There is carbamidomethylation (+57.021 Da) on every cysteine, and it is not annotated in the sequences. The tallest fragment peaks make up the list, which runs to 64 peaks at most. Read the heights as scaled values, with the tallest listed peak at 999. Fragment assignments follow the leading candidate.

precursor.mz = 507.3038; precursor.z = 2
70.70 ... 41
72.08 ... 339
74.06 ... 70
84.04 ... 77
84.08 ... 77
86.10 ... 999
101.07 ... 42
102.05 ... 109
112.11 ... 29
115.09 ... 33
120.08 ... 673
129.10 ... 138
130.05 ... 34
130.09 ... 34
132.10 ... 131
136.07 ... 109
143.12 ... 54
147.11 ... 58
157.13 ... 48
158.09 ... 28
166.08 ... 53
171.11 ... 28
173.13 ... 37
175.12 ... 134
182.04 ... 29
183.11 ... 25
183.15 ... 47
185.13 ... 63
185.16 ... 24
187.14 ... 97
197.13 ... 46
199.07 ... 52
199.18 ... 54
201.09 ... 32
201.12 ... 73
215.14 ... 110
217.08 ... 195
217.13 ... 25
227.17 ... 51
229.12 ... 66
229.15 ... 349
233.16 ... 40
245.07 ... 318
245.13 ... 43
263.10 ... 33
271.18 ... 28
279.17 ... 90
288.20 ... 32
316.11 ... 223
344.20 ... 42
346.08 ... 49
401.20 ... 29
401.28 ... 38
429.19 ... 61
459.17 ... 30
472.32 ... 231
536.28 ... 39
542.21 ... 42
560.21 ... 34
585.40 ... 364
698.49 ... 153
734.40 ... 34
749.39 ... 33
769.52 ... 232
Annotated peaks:
imm E-H2O: 84.04
imm L/I: 86.10
imm E: 102.05
internal AL-CO: 157.13
y1: 175.12
internal AL: 185.13
internal LI-CO: 199.18
internal EA: 201.09
a2: 217.08
internal LI: 227.17
b2: 245.07
y2-NH3: 271.18
y2: 288.20
b3: 316.11
a4: 401.20
y3: 401.28
b4: 429.19
y4: 472.32
y5: 585.40
y6: 698.49
y7: 769.52
Best hit: N(deam)EALIALLR, 99%
Modifications: deamidation on N1
Molecular formula: C45H80N12O14
Calculated mass: 1012.5917 Da
Mass error: +1.3 ppm
Explained intensity: 50%
Backbone bonds with an ion: 7 of 8
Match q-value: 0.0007
Measured neutral mass: 1012.593 Da
Residues the ladder does not order: N1-E2

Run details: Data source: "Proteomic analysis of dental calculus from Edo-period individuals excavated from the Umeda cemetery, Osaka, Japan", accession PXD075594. Taxonomy: Homo sapiens. Sample conditions: material: dental calculus (archaeological). Proteins were subjected to digestion with trypsin. MS2 spectra: HCD, acquired on Q Exactive Plus.